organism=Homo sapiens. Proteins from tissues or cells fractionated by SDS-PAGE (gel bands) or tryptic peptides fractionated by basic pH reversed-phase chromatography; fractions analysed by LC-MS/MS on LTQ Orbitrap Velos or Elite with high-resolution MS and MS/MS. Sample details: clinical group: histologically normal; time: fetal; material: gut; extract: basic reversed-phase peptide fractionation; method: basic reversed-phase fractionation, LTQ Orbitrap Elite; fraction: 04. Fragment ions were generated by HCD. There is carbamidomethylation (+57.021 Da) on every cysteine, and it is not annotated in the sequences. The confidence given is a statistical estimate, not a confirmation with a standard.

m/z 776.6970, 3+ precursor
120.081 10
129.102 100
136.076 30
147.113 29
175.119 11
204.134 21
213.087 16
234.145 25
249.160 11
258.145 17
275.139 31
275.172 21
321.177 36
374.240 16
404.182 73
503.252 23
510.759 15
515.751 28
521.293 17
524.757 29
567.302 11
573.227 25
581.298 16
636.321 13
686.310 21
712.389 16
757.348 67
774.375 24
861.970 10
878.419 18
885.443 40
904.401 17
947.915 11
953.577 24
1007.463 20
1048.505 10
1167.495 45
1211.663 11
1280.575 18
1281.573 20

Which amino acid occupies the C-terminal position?
Lysine [K].

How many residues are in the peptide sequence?
Number of residues: 20.

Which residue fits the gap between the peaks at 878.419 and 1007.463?
Observed 129.044, residue mass 129.043, matched to glutamate (E).

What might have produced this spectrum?
DDRADLAKYICENQDSISSK
Chance of being right: 0.99

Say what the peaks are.
m/z 147.113: y1+
m/z 234.145: y2+
m/z 321.177: y3+
m/z 521.293: y5+
m/z 636.321: y6+
m/z 878.419: y8+
m/z 1007.463: y9+
m/z 1167.495: y10+
m/z 1280.575: y11+
m/z 573.227: b5+
m/z 686.310: b6+
m/z 757.348: b7+
m/z 885.443: b8+
m/z 1048.505: b9+
m/z 524.757: b9++
m/z 581.298: b10++
m/z 904.401: b15++
m/z 947.915: b16++
m/z 129.102: y1-H2O+
m/z 515.751: b9-H2O++
m/z 136.076: imm Y
m/z 1281.573: y11+ isotope

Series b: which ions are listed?
b5, b6, b7, b8, b9, b10, b15 and b16.

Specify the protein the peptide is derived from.
Albumin (ALB, P02768), residues 279 to 298.